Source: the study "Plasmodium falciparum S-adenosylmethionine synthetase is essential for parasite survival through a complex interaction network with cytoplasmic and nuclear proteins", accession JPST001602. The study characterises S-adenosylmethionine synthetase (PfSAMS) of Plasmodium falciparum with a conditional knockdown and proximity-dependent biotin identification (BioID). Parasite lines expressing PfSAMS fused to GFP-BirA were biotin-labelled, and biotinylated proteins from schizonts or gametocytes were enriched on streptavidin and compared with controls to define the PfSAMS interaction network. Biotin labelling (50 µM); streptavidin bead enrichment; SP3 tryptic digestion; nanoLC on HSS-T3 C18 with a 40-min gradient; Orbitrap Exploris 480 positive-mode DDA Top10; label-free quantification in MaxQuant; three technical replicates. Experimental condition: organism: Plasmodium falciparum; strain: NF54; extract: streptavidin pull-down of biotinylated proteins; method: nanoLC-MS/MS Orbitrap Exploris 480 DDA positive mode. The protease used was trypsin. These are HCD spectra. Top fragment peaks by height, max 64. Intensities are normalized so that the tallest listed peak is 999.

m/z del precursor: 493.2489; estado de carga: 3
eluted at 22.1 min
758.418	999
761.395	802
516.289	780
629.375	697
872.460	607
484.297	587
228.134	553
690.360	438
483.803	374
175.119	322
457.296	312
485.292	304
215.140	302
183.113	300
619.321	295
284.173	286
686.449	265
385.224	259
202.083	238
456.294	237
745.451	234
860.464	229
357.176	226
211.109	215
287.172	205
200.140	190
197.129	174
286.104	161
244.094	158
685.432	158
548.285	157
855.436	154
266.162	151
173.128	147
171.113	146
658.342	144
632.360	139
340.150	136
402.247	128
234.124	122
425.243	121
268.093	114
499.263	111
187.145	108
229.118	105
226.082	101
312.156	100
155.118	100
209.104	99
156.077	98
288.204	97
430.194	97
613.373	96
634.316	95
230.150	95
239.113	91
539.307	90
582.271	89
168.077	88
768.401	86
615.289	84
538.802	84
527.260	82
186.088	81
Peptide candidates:
  SGGIDSTVAAAYTHK	confident, 99%
Chemical formula: C63H100N18O23
Precursor error: +2.7 ppm
Intensity explained: 25%
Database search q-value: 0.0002
Observed mass: 1476.725 Da
Peptide ends: one end was not made by the enzyme
Labelled peaks: 202.083 [b3], 228.134 [internal GGI], 266.162 [y2-H2O], 284.173 [y2], 385.224 [y3], 430.194 [b5], 548.285 [y4], 619.321 [y5], 658.342 [y13-H2O²⁺], 690.360 [y6], 761.395 [y7], 860.464 [y8]